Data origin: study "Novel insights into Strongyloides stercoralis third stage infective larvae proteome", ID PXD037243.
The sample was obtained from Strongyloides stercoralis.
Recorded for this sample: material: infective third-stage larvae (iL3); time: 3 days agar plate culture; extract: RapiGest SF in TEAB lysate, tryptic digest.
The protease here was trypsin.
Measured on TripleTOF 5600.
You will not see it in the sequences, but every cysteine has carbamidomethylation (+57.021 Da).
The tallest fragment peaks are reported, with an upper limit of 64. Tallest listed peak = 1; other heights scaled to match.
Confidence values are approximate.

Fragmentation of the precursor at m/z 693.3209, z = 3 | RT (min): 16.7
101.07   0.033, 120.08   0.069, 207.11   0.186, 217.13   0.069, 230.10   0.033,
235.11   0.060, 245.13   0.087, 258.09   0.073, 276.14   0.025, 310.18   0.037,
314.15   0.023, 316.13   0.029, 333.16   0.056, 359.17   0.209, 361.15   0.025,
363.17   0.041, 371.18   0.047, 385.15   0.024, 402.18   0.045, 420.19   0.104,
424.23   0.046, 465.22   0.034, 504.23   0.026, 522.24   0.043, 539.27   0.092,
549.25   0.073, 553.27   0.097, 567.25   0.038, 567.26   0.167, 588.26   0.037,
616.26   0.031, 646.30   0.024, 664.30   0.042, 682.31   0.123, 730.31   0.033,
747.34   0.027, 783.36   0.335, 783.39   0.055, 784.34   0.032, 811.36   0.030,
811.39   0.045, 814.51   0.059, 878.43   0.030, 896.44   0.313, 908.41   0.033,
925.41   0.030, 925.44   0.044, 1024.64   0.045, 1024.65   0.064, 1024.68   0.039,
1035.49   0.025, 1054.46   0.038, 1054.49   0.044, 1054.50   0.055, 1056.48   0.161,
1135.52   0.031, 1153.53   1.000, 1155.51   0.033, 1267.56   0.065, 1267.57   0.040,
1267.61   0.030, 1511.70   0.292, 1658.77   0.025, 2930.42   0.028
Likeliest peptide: SFQGFPFNPCLTEENYK
Reliability: very strong
Modifications: only the fixed ones; Molecular formula: C95H132N22O29S; Mass error: +7.6 ppm; Share of listed intensity explained: 82%; Bond coverage: 13 of 16; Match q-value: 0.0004
Peak assignments:
120.08: immonium F
207.11: a_2
217.13: internal FP-CO
230.10: internal PC-CO
235.11: b_2
245.13: internal FP
258.09: internal PC
276.14: internal FQ
310.18: y_2
333.16: internal FQG
359.17: internal PFN
363.17: b_3
371.18: internal PCL
402.18: b_4-H2O
420.19: b_4
424.23: y_3
539.27: a_5
549.25: b_5-H2O
553.27: y_4
567.26: b_5
616.26: internal PFNPC
646.30: b_6-H2O
664.30: y_5-H2O
682.31: y_5
730.31: internal PCLTEE
747.34: y_12-H2O++
783.36: y_6
783.39: a_7
811.39: b_7
878.43: y_7-H2O
896.44: y_7
908.41: b_8-NH3
925.41: b_8
1056.48: y_8
1135.52: y_9-H2O
1153.53: y_9
1267.56: y_10
1511.70: y_12
1658.77: y_13